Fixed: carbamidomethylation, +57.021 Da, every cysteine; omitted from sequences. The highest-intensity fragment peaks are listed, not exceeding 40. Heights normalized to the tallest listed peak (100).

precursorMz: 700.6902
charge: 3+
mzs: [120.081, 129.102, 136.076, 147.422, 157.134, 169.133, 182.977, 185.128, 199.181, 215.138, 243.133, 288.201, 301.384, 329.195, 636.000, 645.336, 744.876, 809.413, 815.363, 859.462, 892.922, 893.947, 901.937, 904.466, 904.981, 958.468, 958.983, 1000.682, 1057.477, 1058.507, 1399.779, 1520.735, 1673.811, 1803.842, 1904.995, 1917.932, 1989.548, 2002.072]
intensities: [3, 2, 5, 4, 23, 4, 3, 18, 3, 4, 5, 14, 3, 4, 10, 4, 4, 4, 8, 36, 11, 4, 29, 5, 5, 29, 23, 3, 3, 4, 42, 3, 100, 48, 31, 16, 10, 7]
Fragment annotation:
y3 +PGR 329.20
y6 +TQS 645.34
y8 +LT 859.46
y15 1673.81
y16 2+ +E 901.94
y17 2+ +L 958.47
b2 +AL 185.13
y16-H2O 2+ 892.92
a2 157.13
LT internal 215.14
LE internal 243.13
Best candidate: ALLEGEEDRLN[Deamidated]LTTQSPGR 85%
Mods: deamidation on N11 | Chemical formula: C87H146N26O34 | Calculated mass: 2099.0495 Da | Precursor error: -0.3 ppm | Matched intensity: 49% | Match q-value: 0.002 | From protein: Lamin-C-like (LOC113501742, A0A7E5WDM1) | Position in protein: 403-421 | Protein's organism: Trichoplusia ni | Measured neutral mass: 2099.049 Da | Residues the ladder does not order: A1-L2, G5-N11, L12-T13, T14-S16, P17-R19

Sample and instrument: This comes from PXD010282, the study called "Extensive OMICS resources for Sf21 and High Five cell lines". Organisms in this study: Spodoptera frugiperda and Trichoplusia ni. Sample details: strain: High Five; material: cells; extract: tryptic peptides, high pH reversed-phase prefractionated; method: MaxQuant Andromeda peak list, HCD FTMS. The proteins underwent trypsin digestion. Charge deconvolution was applied to those fragments whose charge was readable.